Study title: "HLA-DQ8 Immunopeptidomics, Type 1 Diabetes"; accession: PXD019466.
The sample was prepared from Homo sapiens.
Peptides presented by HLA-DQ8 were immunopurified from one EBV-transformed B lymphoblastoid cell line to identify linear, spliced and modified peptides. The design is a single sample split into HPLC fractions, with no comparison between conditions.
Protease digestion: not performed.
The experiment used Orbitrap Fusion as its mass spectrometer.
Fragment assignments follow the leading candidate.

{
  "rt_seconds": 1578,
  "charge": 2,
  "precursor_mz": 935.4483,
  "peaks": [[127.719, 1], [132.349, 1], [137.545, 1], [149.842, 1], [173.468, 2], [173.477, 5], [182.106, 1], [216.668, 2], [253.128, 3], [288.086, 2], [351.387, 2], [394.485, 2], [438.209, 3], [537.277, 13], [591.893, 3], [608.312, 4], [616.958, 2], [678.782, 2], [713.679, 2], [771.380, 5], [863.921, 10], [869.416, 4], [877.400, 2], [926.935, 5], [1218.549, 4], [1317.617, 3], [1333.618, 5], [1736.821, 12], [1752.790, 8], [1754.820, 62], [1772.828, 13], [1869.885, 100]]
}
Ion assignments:
* 1869.885 = prec
* 1754.820 = b16
* 537.277 = b5
* 1736.821 = b16-H2O
* 926.935 = prec-NH3²⁺
* 771.380 = b7
* 1333.618 = y12
* 608.312 = b6
* 438.209 = b4
* 253.128 = y2
Proposed peptides:
- KGDHVAYSWSEKAGTHP, 90%
Elemental formula: C83H120N24O26
Monoisotopic mass: 1868.8806 Da
Error: +0.8 ppm
Matched intensity: 74%
Backbone bonds with an ion: 6 of 16
Species: Homo sapiens
Measured neutral mass: 1868.882 Da
Order taken from the database: K1-H4, S8-T15